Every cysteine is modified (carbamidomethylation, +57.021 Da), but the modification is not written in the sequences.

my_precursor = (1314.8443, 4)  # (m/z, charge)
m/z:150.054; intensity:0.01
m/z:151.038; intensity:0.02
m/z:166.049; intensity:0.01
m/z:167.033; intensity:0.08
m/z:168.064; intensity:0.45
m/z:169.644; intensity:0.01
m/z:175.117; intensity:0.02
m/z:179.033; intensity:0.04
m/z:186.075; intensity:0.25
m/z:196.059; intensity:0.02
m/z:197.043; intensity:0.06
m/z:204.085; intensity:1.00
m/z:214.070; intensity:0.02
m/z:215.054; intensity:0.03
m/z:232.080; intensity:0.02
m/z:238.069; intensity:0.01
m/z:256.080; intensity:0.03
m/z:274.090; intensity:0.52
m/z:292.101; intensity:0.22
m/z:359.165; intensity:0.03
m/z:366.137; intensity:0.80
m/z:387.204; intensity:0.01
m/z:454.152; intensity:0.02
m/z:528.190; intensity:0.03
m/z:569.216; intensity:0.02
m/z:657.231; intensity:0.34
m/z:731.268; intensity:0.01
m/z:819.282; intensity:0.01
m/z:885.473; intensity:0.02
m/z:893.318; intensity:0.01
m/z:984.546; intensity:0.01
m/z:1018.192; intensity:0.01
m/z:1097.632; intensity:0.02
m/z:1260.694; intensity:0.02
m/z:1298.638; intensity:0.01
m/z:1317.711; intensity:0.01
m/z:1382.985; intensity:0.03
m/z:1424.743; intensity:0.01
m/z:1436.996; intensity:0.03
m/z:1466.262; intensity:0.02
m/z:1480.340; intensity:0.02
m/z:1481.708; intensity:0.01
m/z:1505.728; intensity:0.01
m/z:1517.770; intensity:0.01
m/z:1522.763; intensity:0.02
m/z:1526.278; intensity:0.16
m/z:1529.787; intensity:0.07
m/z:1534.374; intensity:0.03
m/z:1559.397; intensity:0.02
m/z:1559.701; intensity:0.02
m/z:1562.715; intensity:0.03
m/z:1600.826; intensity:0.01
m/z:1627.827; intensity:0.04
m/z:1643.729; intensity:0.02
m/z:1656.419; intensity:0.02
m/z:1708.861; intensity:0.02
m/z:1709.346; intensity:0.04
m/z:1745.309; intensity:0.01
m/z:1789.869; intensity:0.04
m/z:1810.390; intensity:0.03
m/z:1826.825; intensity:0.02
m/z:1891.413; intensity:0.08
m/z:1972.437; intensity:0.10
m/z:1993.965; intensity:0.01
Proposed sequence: RSDSVILNVLYGPDAPTISPLN[+2407.8518]TSYR 0.90
Modifications: an N-glycan of composition HexNAc5Hex5NeuAc2 on N22
Molecular formula: C218H351N41O107
Monoisotopic mass: 5255.3285 Da
Precursor error: +3.7 ppm
Intensity explained: 79%
Bond coverage: 9 of 25
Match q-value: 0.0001
Precursor neutral mass: 5255.348 Da
Residues whose order the peaks leave open: R1-D3, S4-N8, P13-D14, P16-Y25
Peak labels: 168.064 HexNAc-2H2O | 175.117 y1 | 186.075 HexNAc-H2O | 204.085 HexNAc | 274.090 NeuAc-H2O | 292.101 NeuAc | 359.165 b3 | 366.137 HexHexNAc | 528.190 Hex2HexNAc | 657.231 HexHexNAcNeuAc | 885.473 b8 | 984.546 b9 | 1097.632 b10 | 1260.694 b11 | 1317.711 b12 | 1424.743 Y0^2 | 1526.278 Y1^2 | 1529.787 b14 | 1600.826 b15 | 1627.827 Y2^2 | 1708.861 Y3^2 | 1789.869 Y4^2

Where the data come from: Digestion was done with trypsin. Precursors were fragmented using HCD.